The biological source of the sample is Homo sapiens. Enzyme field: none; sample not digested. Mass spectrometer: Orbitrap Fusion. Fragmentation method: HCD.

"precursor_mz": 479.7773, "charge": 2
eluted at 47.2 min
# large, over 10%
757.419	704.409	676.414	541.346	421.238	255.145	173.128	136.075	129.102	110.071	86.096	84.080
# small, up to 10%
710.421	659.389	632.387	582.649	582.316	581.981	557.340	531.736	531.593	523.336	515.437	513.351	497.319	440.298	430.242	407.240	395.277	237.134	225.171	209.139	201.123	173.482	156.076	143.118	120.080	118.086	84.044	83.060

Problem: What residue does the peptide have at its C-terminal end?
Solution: V (valine).

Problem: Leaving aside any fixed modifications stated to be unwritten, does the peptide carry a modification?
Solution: No, there is none to report.

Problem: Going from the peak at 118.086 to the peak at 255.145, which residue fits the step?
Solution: The interval measures 137.059 and matches histidine (H), residue mass 137.059.

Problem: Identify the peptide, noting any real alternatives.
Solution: RLGLTYHV (secure, 98%)

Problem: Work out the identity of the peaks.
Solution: y1 (118.086) | y2 (255.145) | b4 (440.298) | b5 (541.346) | b6 (704.409) | b7++ (421.238) | y2-H2O (237.134) | b5-H2O (523.336) | a5 (513.351) | a6 (676.414) | Imm-L/I (86.096) | Imm-H (110.071) | Imm-Y (136.075)

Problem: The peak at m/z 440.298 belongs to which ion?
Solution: The peak at m/z 440.298 comes from b4, that is, the first 4 residues (RLGL), charge 1+.

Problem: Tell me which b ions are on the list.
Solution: b4, b5, b6 and b7.